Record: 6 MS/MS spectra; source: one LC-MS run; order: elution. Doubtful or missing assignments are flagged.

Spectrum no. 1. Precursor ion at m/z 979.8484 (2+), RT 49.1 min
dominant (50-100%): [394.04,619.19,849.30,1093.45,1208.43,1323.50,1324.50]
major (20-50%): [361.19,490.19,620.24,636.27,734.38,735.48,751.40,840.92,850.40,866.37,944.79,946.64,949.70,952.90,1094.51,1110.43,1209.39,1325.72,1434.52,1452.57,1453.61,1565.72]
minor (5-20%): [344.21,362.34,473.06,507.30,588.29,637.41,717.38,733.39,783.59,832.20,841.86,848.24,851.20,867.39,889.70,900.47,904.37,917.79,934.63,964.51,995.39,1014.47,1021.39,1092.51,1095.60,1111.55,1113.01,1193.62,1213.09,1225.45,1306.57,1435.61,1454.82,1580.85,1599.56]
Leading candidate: YDDLEDDEDDDEEGER, very strong
Mods: none; Elemental formula: C76H107N19O42; Precursor error: +0.1 ppm; Intensity explained: 74%; Protein match: Iroquois-class homeodomain protein IRX-2 (IRX2, Q9BZI1)
Assignments: 344.21 (y3-NH3); 361.19 (y3); 362.34 (y3 isotope); 394.04 (b3); 490.19 (y4); 507.30 (b4); 619.19 (y5); 620.24 (y5 isotope); 636.27 (b5); 637.41 (b5 isotope); 717.38 (y6-NH3); 733.39 (b6-H2O); 734.38 (y6); 735.48 (y6 isotope); 751.40 (b6); 783.59 (y13^2+); 840.92 (y14^2+); 848.24 (b7-H2O); 849.30 (y7); 850.40 (y7 isotope); 866.37 (b7); 867.39 (b7 isotope); 964.51 (y8); 995.39 (b8); 1093.45 (y9); 1094.51 (y9 isotope); 1110.43 (b9); 1111.55 (b9 isotope); 1208.43 (y10); 1209.39 (y10 isotope); 1225.45 (b10); 1323.50 (y11); 1324.50 (y11 isotope); 1434.52 (y12-H2O); 1435.61 (y12-H2O isotope); 1452.57 (y12); 1453.61 (y12 isotope); 1565.72 (y13)

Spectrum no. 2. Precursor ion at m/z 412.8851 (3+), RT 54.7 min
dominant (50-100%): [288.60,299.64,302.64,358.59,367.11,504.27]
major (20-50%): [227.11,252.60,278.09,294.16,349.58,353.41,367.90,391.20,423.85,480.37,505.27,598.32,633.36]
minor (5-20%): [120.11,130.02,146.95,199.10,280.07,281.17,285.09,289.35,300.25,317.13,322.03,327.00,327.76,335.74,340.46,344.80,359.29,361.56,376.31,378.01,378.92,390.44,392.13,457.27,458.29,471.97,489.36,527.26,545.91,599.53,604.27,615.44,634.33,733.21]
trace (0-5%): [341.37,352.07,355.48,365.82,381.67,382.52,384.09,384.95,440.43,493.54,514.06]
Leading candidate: GRENFEILMK, very strong
Mods: none; Elemental formula: C54H89N15O16S; Precursor error: +0.2 ppm; Intensity explained: 46%; Protein match: Tumor protein p73 (TP73, O15350)
Assignments: 120.11 (immonium F); 130.02 (y1-NH3); 146.95 (y1); 252.60 (y4^2+); 278.09 (y2); 302.64 (b5^2+); 317.13 (y5^2+); 367.11 (b6^2+); 391.20 (y3); 392.13 (y3 isotope); 423.85 (b7^2+); 457.27 (b4); 480.37 (b8^2+); 504.27 (y4); 505.27 (y4 isotope); 545.91 (b9^2+); 604.27 (b5); 633.36 (y5); 634.33 (y5 isotope); 733.21 (b6)

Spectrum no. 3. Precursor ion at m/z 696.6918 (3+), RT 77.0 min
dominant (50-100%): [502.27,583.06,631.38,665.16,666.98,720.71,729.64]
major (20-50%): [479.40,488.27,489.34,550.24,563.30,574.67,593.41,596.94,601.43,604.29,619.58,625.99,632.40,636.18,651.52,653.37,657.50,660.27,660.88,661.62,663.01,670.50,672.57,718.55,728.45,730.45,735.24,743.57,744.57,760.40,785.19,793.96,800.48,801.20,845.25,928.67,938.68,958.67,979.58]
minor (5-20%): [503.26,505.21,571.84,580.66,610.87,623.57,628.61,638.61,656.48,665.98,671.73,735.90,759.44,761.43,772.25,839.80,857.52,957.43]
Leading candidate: YPLLLQSIGQNTEEPTER, very strong
Mods: none; Elemental formula: C91H146N24O32; Precursor error: +0.0 ppm; Intensity explained: 25%; Protein match: Rho guanine nucleotide exchange factor 1 (ARHGEF1, Q92888)
Assignments: 502.27 (y4); 503.26 (y4 isotope); 631.38 (y5); 632.40 (y5 isotope); 665.16 (b12^2+); 728.45 (b6); 729.64 (b13^2+); 760.40 (y6); 761.43 (y6 isotope); 793.96 (b14^2+); 928.67 (b8); 957.43 (b17^2+ or y8-H2O)

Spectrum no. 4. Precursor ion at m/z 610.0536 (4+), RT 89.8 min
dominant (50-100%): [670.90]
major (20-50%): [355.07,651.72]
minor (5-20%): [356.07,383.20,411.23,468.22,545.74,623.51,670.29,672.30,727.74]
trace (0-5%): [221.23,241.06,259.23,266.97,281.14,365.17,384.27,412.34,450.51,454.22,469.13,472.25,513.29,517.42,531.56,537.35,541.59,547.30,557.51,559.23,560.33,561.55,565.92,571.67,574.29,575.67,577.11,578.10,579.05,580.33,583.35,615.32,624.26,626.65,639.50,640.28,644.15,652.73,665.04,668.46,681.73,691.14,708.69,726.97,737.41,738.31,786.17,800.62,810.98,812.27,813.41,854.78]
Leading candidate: EEGLGFPSFLDPDRHFLSAFR, very strong
Mods: none; Elemental formula: C113H161N29O32; Precursor error: -0.4 ppm; Intensity explained: 22%; Protein match: Protein FAM83H (FAM83H, Q6ZRV2)
Assignments: 411.23 (b4-H2O); 412.34 (b4-H2O isotope); 468.22 (b5-H2O); 469.13 (b5-H2O isotope); 517.42 (y8^2+); 623.51 (y10^2+); 651.72 (y16^3+); 670.29 (y17^3+); 854.78 (y14^2+)

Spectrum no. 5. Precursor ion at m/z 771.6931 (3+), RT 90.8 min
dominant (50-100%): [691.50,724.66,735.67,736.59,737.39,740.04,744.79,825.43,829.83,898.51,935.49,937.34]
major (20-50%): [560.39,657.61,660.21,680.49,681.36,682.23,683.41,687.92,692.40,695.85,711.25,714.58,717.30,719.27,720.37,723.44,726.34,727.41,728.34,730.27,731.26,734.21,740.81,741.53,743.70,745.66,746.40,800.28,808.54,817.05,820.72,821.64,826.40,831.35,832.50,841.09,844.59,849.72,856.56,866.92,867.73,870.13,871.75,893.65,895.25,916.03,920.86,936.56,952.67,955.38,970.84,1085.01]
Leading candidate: EQVC[Carbamidomethyl]NWLMEQGLGSYLNSGK, strong
Mods: carbamidomethylation on C4; Elemental formula: C99H153N27O33S2; Precursor error: +0.4 ppm; Intensity explained: 12%; Protein match: Liprin-beta-1 (PPFIBP1, Q86W92)
Assignments: 744.79 (b12^2+); 800.28 (b6-NH3); 817.05 (b14^2+); 825.43 (y8); 826.40 (y8 isotope); 898.51 (b15^2+)

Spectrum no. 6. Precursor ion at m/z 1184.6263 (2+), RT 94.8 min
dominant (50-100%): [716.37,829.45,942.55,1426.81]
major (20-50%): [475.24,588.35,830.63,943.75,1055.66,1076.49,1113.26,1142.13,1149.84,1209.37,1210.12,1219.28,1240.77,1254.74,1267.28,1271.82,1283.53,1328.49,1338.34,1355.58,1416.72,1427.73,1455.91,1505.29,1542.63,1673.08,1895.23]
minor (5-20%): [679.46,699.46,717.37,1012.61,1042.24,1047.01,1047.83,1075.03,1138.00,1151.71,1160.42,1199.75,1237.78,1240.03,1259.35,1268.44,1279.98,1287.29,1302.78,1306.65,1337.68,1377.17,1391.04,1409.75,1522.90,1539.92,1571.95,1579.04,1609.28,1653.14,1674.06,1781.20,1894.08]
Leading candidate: IEKLESEIQRLSEAHESLTR, weak; else NQILNLTTDNANILLQIDNAR as its M+1 isotope, very weak
Assignments for the leading candidate: 588.35 (y5-NH3); 829.45 (b7); 830.63 (b7 isotope); 942.55 (b8 or y8); 1409.75 (b12-NH3 or y12-NH3); 1426.81 (y12); 1427.73 (y12 isotope); 1539.92 (y13)

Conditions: In terms of species, the sample is from Homo sapiens. Nuclear extracts of about 2x10^8 38HK cells; tandem affinity purification on IgG Sepharose, TEV cleavage, then calmodulin Sepharose elution; LC-MS/MS on an LTQ Orbitrap Elite, three injections per sample. Sample details: strain: 38HK (HPV38 E6/E7-transformed keratinocytes); material: nuclear protein extract; extract: tandem affinity purification (IgG then calmodulin). enzyme=trypsin. These are CID spectra acquired on LTQ Orbitrap Elite. Expect fragment mass errors of up to 0.5 m/z.